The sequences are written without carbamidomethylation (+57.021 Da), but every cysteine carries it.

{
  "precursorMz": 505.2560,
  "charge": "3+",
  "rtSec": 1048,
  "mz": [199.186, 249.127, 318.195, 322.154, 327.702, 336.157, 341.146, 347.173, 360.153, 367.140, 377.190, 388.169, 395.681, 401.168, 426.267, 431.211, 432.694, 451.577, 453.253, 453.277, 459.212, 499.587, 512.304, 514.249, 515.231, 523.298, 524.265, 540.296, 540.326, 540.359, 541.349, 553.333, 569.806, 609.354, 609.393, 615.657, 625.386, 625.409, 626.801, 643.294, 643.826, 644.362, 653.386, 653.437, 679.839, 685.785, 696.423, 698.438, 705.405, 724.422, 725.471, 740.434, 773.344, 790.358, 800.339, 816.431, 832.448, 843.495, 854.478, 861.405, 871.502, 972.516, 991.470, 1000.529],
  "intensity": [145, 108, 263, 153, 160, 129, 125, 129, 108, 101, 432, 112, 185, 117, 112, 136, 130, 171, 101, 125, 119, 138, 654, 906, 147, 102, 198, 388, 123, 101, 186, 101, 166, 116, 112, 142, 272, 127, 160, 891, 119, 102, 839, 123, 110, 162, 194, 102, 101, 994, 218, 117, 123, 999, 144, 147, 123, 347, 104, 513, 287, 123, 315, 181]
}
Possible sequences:
- ARPQSLAFEHSDR	0.90
Modifications: none | Molecular formula: C64H100N22O21 | Monoisotopic mass: 1512.7433 Da | Error: +1.9 ppm | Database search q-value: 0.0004
Interpreted peaks: 790.358 is y6 | 724.422 is b7 | 514.249 is y4 | 643.294 is y5 | 653.386 is b6 | 861.405 is y7 | 540.296 is b5 | 843.495 is a8 | 871.502 is b8 | 625.386 is a6 | 696.423 is a7 | 395.681 is y6(2+) | 1000.529 is b9 | 499.587 is prec-NH3(3+) | 773.344 is y6-NH3 | 643.826 is y11(2+) | 360.153 is y3-NH3 | 453.253 is b4

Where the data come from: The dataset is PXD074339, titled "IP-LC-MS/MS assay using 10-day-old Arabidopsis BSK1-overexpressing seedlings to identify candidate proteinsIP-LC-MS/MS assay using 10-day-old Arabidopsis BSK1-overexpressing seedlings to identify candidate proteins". Biological source: Arabidopsis thaliana. Recorded for this sample: material: seedlings; time: 10 days; extract: anti-GFP immunoprecipitation. Protein digestion was performed with trypsin. Instrument = timsTOF Pro; fragmentation = CID.